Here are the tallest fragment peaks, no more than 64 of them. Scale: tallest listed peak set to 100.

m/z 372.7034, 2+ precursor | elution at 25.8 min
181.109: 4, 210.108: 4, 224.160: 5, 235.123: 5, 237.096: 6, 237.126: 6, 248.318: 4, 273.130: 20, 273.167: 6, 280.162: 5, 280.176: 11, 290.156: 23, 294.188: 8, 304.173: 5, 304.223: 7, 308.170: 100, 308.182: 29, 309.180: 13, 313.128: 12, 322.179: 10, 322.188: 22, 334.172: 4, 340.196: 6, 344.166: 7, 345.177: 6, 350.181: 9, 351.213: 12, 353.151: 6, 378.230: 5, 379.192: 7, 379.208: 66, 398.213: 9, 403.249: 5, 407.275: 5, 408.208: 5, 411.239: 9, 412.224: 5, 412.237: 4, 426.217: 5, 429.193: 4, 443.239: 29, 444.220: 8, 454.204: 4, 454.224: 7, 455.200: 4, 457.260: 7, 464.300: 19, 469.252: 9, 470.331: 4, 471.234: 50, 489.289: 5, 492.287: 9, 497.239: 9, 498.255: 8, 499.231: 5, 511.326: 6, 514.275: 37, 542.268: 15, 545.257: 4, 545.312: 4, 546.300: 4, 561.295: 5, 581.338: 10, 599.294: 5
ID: YGLHAIA - low, 50%
Assignments:
181.109: 4 <unknown>, 210.108: 4 <unknown>, 224.160: 5 <unknown>, 235.123: 5 <unknown>, 237.096: 6 <unknown>, 237.126: 6 <unknown>, 248.318: 4 <unknown>, 273.130: 20 <unknown>, 273.167: 6 <unknown>, 280.162: 5 <unknown>, 280.176: 11 <unknown>, 290.156: 23 <unknown>, 294.188: 8 <unknown>, 304.173: 5 <unknown>, 304.223: 7 <unknown>, 308.170: 100 <unknown>, 308.182: 29 <unknown>, 309.180: 13 <unknown>, 313.128: 12 <unknown>, 322.179: 10 <unknown>, 322.188: 22 <unknown>, 334.172: 4 <b3+>, 340.196: 6 <unknown>, 344.166: 7 <unknown>, 345.177: 6 <unknown>, 350.181: 9 <unknown>, 351.213: 12 <unknown>, 353.151: 6 <unknown>, 378.230: 5 <unknown>, 379.192: 7 <unknown>, 379.208: 66 <unknown>, 398.213: 9 <unknown>, 403.249: 5 <unknown>, 407.275: 5 <unknown>, 408.208: 5 <unknown>, 411.239: 9 <y4+>, 412.224: 5 <unknown>, 412.237: 4 <unknown>, 426.217: 5 <unknown>, 429.193: 4 <unknown>, 443.239: 29 <a4+>, 444.220: 8 <unknown>, 454.204: 4 <unknown>, 454.224: 7 <unknown>, 455.200: 4 <unknown>, 457.260: 7 <unknown>, 464.300: 19 <unknown>, 469.252: 9 <unknown>, 470.331: 4 <unknown>, 471.234: 50 <b4+>, 489.289: 5 <unknown>, 492.287: 9 <unknown>, 497.239: 9 <unknown>, 498.255: 8 <unknown>, 499.231: 5 <unknown>, 511.326: 6 <unknown>, 514.275: 37 <a5+>, 542.268: 15 <b5+>, 545.257: 4 <unknown>, 545.312: 4 <unknown>, 546.300: 4 <unknown>, 561.295: 5 <unknown>, 581.338: 10 <y6+>, 599.294: 5 <unknown>

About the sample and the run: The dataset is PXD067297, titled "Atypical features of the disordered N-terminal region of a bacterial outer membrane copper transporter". The specimen is from Caulobacter vibrioides NA1000. Sample conditions: strain: NA1000; medium: PYE. Peptides were produced with trypsin as the protease. Source instrument: timsTOF Pro.